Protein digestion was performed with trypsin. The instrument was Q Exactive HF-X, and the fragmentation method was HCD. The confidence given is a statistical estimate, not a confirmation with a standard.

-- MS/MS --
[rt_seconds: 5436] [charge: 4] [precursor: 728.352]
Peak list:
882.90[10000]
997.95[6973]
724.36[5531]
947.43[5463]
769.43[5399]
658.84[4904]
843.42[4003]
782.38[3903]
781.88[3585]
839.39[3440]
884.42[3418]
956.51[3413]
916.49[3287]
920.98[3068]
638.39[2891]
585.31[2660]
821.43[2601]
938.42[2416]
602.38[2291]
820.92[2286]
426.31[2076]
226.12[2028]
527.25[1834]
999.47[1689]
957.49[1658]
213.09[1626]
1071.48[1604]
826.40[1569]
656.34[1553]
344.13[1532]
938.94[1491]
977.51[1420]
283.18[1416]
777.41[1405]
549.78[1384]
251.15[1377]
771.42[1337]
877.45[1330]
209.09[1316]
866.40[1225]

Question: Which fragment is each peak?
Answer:
882.90 → y15^2+
997.95 → y17^2+
724.36 → y12^2+
947.43 → y16^2+
769.43 → b7
658.84 → y11^2+
782.38 → y13^2+ isotope
781.88 → y13^2+
839.39 → y14^2+
916.49 → b8
638.39 → b6
585.31 → y10^2+
938.42 → y16-H2O^2+
602.38 → y5
426.31 → b4
213.09 → int PD
1071.48 → y18^2+
344.13 → int PDM
549.78 → y9^2+

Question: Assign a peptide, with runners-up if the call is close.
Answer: KILAPDMFTESDDMFAAYFDSARLR
Assignment confidence: secure

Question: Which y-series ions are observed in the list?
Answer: y5, y9, y10, y11, y12, y13, y14, y15, y16, y17 and y18.

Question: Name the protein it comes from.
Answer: Serine/threonine-protein kinase PRP4 homolog (Prp4k, Q61136), residues 626 to 650; number of other genes with the same peptide: 1.

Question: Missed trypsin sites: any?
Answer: 2 missed: after K1 and R23.